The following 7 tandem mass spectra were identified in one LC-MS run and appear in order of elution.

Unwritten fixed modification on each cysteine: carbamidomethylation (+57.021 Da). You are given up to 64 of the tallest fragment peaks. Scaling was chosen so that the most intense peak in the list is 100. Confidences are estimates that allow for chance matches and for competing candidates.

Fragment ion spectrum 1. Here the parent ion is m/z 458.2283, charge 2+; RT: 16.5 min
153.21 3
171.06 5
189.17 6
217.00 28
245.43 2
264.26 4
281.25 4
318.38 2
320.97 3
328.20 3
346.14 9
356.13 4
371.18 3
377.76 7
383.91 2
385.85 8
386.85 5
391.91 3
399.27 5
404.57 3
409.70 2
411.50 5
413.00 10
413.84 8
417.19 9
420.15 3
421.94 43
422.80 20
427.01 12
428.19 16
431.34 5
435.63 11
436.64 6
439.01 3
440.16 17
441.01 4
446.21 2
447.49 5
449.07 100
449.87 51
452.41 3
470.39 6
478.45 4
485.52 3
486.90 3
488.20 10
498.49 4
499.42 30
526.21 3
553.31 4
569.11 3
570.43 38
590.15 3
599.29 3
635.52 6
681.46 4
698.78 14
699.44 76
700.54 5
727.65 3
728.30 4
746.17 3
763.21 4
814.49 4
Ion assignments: {"y1 +K[Label:13C(6)]": 153.21, "y2 +Q": 281.25, "y3 +F": 428.19, "y4 +A": 499.42, "y5 +A": 570.43, "y6 +E": 699.44, "y7 +D": 814.49, "b2 +TD": 217.00, "b3 +E": 346.14, "b4 +A": 417.19, "b5 +A": 488.20, "b7 +FQ": 763.21, "y2-NH3": 264.26, "y5-NH3": 553.31, "y6-H2O": 681.46, "b3-H2O": 328.20, "a2": 189.17, "precursor-H2O++": 449.07, "y6 M+1": 700.54}
Peptide candidates:
#1 TDEAAFQK[Label:13C(6)] 99%
Mods: a heavy SILAC label on K8; Chemical formula: C33[13C]6H60N10O15; Source protein: Protein S100-A4 (S100a4, P07091)

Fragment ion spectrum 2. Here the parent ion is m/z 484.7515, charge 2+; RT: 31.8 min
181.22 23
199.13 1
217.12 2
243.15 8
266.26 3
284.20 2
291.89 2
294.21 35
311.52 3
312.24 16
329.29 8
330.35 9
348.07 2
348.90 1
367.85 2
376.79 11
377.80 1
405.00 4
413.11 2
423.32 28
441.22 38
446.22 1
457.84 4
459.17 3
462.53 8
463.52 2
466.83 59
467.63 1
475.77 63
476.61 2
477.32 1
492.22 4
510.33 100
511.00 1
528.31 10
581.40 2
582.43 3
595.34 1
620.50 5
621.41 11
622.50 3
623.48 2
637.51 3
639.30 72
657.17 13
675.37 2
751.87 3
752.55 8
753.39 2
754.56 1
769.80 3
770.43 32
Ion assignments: {"y1 +R[Label:13C(6)]": 181.22, "y2 +I": 294.21, "y3 +E": 423.32, "y4 +S": 510.33, "y5 +E": 639.30, "y6 +I": 752.55, "y6++": 376.79, "b3 +ESI": 330.35, "b4 +E": 459.17, "y4-H2O": 492.22, "y5-H2O": 621.41, "b3-H2O": 312.24, "b4-H2O": 441.22, "b5-H2O": 528.31, "b6-H2O": 657.17, "b7-H2O": 770.43, "precursor-H2O++": 475.77, "y6 M+1": 753.39}
Peptide candidates:
#1 ESIESEIR[Label:13C(6)] 99%
Mods: a heavy SILAC label on R8; Chemical formula: C33[13C]6H67N11O17; Source protein: Transitional endoplasmic reticulum ATPase (Vcp, Q01853)

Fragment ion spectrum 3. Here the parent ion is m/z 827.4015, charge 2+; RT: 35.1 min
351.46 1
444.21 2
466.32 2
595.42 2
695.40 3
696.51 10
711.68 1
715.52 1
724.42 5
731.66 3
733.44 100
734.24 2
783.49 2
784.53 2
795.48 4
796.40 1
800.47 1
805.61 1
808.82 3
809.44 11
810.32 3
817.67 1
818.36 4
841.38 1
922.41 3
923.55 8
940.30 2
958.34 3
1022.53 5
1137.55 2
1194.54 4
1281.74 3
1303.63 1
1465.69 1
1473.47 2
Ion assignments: {"y4": 466.32, "y5 +E": 595.42, "y6 +T": 696.51, "y7 +V": 795.48, "y8 +Q": 923.55, "y9 +V": 1022.53, "y10 +D": 1137.55, "y11 +G": 1194.54, "y12 +S": 1281.74, "y14++ +PS": 733.44, "b10": 958.34, "b13 +TED": 1303.63, "y14-H2O++": 724.42, "b9-H2O": 841.38, "precursor-H2O++": 818.36, "y7 M+1": 796.40}
Peptide candidates:
#1 STPSSGDVQVTEDAVR[Label:13C(6)] 99%
Mods: a heavy SILAC label on R16; Chemical formula: C60[13C]6H110N20O29; Source protein: General transcription factor IIF subunit 1 (Gtf2f1, Q3THK3)

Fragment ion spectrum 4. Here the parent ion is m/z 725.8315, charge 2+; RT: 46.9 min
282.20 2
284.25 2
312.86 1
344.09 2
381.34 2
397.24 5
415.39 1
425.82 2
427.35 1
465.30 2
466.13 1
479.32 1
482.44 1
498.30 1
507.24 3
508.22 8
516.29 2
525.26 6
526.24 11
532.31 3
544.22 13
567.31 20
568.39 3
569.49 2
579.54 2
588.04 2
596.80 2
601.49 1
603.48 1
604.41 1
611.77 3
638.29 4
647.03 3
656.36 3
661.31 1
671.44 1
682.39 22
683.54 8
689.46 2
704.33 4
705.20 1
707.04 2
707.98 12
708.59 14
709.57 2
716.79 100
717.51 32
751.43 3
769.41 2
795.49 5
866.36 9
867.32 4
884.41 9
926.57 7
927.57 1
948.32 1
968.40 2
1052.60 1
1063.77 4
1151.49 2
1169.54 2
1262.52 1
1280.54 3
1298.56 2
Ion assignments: {"y3 +VEK[Label:13C(6)]": 381.34, "y4 +W": 567.31, "y5 +D": 682.39, "y6 +I": 795.49, "y7 +M": 926.57, "y8++ +H": 532.31, "y9++ +E": 596.80, "b4": 525.26, "b5 +M": 656.36, "b6 +I": 769.41, "b7 +D": 884.41, "b10 +WVE": 1298.56, "b4-H2O": 507.24, "b4-NH3": 508.22, "b5-H2O": 638.29, "b6-H2O": 751.43, "b7-H2O": 866.36, "b10-H2O": 1280.54, "precursor-H2O++": 716.79, "y4 M+1": 568.39, "y5 M+1": 683.54, "b7-H2O M+1": 867.32, "y7 M+1": 927.57}
Peptide candidates:
#1 EEEHMIDWVEK[Label:13C(6)] 99%
Mods: a heavy SILAC label on K11; Chemical formula: C57[13C]6H93N15O22S; Source protein: ATP synthase peripheral stalk subunit b, mitochondrial (Atp5pb, Q9CQQ7)

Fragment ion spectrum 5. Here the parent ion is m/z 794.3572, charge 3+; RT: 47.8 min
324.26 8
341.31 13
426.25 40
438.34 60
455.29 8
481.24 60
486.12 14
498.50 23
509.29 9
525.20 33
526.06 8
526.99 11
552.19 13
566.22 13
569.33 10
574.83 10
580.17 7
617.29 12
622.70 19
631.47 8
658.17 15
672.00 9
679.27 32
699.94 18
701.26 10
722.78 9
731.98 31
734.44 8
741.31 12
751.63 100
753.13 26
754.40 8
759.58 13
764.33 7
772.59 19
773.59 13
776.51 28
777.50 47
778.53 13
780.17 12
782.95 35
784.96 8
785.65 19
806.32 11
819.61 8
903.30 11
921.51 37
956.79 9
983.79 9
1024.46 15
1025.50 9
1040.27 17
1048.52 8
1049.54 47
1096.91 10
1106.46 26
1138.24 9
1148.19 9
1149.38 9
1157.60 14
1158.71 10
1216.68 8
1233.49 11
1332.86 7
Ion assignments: {"y7": 806.32, "y8 +D": 921.51, "y9 +Q": 1049.54, "y9++": 525.20, "y10++ +V": 574.83, "y13++ +DTY": 764.33, "b12": 1233.49, "b12++": 617.29, "b13 +V": 1332.86, "b6-NH3": 509.29, "b11-H2O++": 526.99}
Peptide candidates:
#1 VANPSGNLTDTYVQDCGDGTYK[Label:13C(6)] 90%
Mods: a heavy SILAC label on K22; Chemical formula: C93[13C]6H151N27O39S; Source protein: Filamin-A (Flna, Q8BTM8)

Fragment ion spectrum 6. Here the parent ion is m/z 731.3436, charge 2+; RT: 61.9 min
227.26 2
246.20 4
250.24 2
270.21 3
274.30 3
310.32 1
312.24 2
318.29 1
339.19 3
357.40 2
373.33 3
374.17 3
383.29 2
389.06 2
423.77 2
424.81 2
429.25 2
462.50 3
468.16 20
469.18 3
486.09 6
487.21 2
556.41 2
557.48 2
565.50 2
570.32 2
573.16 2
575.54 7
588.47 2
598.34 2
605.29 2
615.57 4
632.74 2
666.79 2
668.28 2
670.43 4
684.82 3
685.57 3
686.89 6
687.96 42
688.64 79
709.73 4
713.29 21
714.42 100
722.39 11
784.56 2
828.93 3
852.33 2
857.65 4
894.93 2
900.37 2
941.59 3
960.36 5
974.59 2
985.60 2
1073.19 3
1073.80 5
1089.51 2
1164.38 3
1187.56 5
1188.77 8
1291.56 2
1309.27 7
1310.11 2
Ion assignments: {"y3 +GYK[Label:13C(6)]": 373.33, "y5 +LE": 615.57, "y7 +EI": 857.65, "y9 +SE": 1073.80, "y10 +D": 1188.77, "y11++ +W": 687.96, "b2 +SW": 274.30, "b11-H2O": 1291.56, "a2": 246.20, "precursor-H2O++": 722.39}
Peptide candidates:
#1 SWDSEEILEGYK[Label:13C(6)] 99%
Mods: a heavy SILAC label on K12; Chemical formula: C59[13C]6H94N14O24; Source protein: Asparagine--tRNA ligase, cytoplasmic (Nars1, Q8BP47)

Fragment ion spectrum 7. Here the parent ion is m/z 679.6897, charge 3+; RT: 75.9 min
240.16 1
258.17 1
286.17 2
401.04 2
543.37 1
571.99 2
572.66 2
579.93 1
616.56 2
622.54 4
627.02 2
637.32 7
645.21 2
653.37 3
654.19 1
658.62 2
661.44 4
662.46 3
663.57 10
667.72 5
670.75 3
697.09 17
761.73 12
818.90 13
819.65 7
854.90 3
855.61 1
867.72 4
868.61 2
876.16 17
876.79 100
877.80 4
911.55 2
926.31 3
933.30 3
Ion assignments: {"y10++": 571.99, "y11++ +Y": 653.37, "y12++ +S": 697.09, "y13++ +E": 761.73, "y14++ +D": 818.90, "y15++ +D": 876.79, "y16++ +I": 933.30, "y16+++": 622.54, "b12++": 670.75}
Peptide candidates:
#1 DGIDDESYGQIFK[Label:13C(6)]PIISK[Label:13C(6)] 99%
Mods: a heavy SILAC label on K13 and a heavy SILAC label on K18; Chemical formula: C79[13C]12H141N21O31; Source protein: Histone deacetylase 2 (Hdac2, P70288)

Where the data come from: Sample species: Mus musculus. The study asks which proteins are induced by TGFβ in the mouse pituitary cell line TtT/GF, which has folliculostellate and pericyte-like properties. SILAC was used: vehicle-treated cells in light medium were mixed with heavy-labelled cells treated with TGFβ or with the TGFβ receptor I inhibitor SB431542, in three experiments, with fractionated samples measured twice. TtT/GF cells SILAC-labelled (light Arg/Lys vs 13C6 Arg/Lys); vehicle (light) mixed with TGFβ or SB431542 (heavy) samples; proteins fractionated into about 24 fractions; LC-MS/MS on LTQ Orbitrap. Sample details: strain: TtT/GF; material: cultured cells; silac mix: vehicle (light) and TGFβ (heavy); fraction: fraction 2. Peptides were produced with trypsin as the protease. Tandem mass spectra were obtained on LTQ Orbitrap. Expect fragment mass errors of up to 0.5 m/z.